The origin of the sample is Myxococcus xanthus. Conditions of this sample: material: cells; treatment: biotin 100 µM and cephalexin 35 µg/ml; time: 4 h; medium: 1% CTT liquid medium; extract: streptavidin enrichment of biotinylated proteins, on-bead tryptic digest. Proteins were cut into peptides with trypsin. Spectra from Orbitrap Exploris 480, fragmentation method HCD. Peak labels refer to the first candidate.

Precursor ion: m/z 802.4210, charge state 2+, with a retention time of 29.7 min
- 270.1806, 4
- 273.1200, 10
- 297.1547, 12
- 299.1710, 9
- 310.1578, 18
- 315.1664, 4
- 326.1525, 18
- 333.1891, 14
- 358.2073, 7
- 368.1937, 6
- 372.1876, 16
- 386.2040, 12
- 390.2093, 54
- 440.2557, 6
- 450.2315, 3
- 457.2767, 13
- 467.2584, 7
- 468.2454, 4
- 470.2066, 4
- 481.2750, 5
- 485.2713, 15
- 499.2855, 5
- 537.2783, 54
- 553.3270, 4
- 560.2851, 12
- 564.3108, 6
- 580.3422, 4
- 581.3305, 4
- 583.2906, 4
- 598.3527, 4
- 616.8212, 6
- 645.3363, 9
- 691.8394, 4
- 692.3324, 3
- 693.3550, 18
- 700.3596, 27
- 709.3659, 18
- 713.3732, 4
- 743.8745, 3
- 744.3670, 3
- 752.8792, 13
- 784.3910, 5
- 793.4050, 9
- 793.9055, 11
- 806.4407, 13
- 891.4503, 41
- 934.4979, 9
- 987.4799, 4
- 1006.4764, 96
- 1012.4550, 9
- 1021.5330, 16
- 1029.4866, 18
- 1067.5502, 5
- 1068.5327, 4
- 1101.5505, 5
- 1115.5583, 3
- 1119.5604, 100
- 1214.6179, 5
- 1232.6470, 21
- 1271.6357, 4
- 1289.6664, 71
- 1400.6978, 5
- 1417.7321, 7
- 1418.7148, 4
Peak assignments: y8 1119.5604, y7 1006.4764, y10 1289.6664, y5 537.2783, y4 390.2093, y6 891.4503, y11-H2O^2 700.3596, y9 1232.6470, y11^2 709.3659, b4 372.1876, b5 485.2713, y3 333.1891, a5 457.2767, y12^2 752.8792, b3-H2O 297.1547, y8^2 560.2851, int SQGL 386.2040, p-NH3^2 793.9055, int SQG 273.1200, y10^2 645.3363, p-H2O^2 793.4050, int QGL 299.1710, b5-H2O 467.2584, y11 1417.7321, y9^2 616.8212, b9 1214.6179, b8 1067.5502, y11-NH3 1400.6978, y8-H2O 1101.5505, b6-H2O 580.3422, b6 598.3527, b7 713.3732, b5-NH3 468.2454, b10 1271.6357, b3 315.1664, int DK[Biotin] 470.2066, int LDK[Biotin] 583.2906, b6-NH3 581.3305, y12-NH3^2 744.3670, y12-H2O^2 743.8745
Candidates:
  VSQGLLDK[Biotin]FGSAR [90%]
PTMs: biotinylation on K8
Theoretical neutral mass: 1602.8188 Da
Measured neutral mass: 1602.827 Da
Order not shown by the fragments: S11-R13